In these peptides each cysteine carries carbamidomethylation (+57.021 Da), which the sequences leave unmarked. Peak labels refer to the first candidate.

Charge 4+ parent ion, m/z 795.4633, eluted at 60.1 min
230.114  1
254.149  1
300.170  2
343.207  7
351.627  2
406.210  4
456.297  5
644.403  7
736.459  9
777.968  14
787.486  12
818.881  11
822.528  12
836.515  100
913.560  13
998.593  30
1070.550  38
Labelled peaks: {"y3+": 343.207, "y4+": 456.297, "y10+": 1070.550, "b12++": 644.403, "b14++": 736.459, "b16++": 836.515, "b18++": 913.560, "b20++": 998.593, "b15-H2O++": 777.968, "int. VPG": 254.149}
Proposed sequence: RVPVVGERPALLLATVPGVALGDDEVVLPAR
Estimated confidence: highly likely, 90%
PTMs: none; Share of listed intensity explained: 84%; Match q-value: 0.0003; Neutral mass: 3177.824 Da

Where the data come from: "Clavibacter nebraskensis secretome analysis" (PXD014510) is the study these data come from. The sample is from Clavibacter nebraskensis NCPPB 2581. Conditions of this sample: material: bacterial secretome; strain: DOAB232 (weakly aggressive); medium: tomato xylem sap (non-host). Digest: trypsin. MS/MS acquired on Q Exactive.